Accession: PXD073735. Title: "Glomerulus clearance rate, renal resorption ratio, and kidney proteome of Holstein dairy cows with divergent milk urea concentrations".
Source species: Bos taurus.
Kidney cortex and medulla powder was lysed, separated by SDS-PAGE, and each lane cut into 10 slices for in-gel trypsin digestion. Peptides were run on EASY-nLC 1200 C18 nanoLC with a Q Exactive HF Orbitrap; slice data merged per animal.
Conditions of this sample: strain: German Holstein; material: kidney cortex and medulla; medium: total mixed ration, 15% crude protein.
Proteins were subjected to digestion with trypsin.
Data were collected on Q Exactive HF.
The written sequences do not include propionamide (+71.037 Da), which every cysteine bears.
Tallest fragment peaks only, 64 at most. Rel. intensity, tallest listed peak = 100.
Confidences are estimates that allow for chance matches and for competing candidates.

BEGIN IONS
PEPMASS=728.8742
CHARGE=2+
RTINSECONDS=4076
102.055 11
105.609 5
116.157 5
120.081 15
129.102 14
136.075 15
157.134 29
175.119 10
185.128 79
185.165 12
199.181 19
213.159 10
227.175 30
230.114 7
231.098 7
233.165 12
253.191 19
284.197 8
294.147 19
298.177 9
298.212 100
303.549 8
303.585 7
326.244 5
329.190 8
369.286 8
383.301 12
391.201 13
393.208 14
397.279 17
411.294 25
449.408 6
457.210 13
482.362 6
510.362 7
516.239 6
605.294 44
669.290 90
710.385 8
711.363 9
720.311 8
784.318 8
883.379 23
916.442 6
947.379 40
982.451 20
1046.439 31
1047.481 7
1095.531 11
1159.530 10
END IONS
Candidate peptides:
1. ALLLVYDPDYM[Oxidation]K - very strong, 99%
Elemental formula: C68H105N13O20S | Mass error: +1.3 ppm | Intensity explained: 74% | Bonds covered: 8 of 11 | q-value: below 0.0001 | Residues the ladder does not order: A1-L2, P8-D9, M11-K12
Annotated peaks: 129.102 [y1-H2O], 136.075 [immonium Y], 157.134 [a2], 185.128 [b2], 185.165 [int LV-CO], 199.181 [int LL-CO], 213.159 [int LV], 227.175 [int LL], 294.147 [y2], 298.212 [b3], 326.244 [int LLV], 383.301 [a4], 411.294 [b4], 457.210 [y3], 510.362 [b5], 605.294 [y5-CH4SO], 669.290 [y5], 784.318 [y6], 883.379 [y7-CH4SO], 947.379 [y7], 982.451 [y8-CH4SO], 1046.439 [y8], 1095.531 [y9-CH4SO], 1159.530 [y9]